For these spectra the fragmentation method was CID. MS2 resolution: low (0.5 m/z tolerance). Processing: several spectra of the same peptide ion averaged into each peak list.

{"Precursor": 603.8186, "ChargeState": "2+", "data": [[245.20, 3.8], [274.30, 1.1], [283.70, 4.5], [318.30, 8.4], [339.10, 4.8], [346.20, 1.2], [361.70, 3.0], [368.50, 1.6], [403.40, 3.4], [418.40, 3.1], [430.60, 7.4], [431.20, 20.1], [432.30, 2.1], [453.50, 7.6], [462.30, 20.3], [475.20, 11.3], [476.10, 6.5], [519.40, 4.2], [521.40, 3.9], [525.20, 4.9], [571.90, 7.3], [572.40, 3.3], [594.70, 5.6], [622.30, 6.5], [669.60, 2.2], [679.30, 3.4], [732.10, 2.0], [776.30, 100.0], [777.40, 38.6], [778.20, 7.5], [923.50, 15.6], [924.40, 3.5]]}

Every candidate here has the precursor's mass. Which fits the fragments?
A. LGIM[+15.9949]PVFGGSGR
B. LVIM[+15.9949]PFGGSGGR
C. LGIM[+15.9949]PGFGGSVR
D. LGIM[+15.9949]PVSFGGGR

Result: C, LGIM[+15.9949]PGFGGSVR.

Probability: 0.99
Ion assignments:
776.30 → y8
777.40 → y8 13C
462.30 → y9²⁺
431.20 → b4
923.50 → y9
475.20 → y5
622.30 → y6
924.40 → y9 13C
679.30 → y7
432.30 → b4 13C